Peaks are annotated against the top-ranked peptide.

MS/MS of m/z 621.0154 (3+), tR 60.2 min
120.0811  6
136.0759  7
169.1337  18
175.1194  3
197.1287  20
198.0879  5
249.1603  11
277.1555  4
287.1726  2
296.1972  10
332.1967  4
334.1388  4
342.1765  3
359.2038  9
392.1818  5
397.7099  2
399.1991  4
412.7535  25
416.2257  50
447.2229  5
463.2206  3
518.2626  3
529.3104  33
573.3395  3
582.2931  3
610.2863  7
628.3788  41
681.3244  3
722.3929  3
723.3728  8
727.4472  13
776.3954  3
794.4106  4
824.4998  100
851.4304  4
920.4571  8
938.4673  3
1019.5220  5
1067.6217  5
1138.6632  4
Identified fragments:
y1: 175.1194
y3: 359.2038
y4: 416.2257
y5: 529.3104
y6: 628.3788
y7: 727.4472
y8: 824.4998
y8 2+: 412.7535
y11: 1067.6217
y12: 1138.6632
b2: 277.1555
b3: 392.1818
b4: 463.2206
b5: 610.2863
b6: 723.3728
b7: 794.4106
b8: 851.4304
b9: 938.4673
y3-NH3: 342.1765
y4-NH3: 399.1991
b7-H2O: 776.3954
b9-H2O: 920.4571
b10-H2O: 1019.5220
a2: 249.1603
a5: 582.2931
int. VP-CO: 169.1337
int. VP: 197.1287
int. VPV: 296.1972
int. AFL: 332.1967
int. N(+0.98)AF: 334.1388
int. N(+0.98)AFL: 447.2229
immonium F: 120.0811
immonium Y: 136.0759
Plausible peptides:
* LYN(+0.98)AFLAGSVPVVLGPSR	99%
Modifications: deamidation on N3
Monoisotopic mass: 1860.0145 Da
Mass error: +5.3 ppm
Share of listed intensity explained: 95%
Bonds covered: 15 of 17
Protein's organism: Homo sapiens
Neutral mass: 1860.024 Da
Residues whose order the peaks leave open: L1-Y2, P16-S17

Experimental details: The material is from Homo sapiens. Enzyme: trypsin. Ions fragmented via HCD.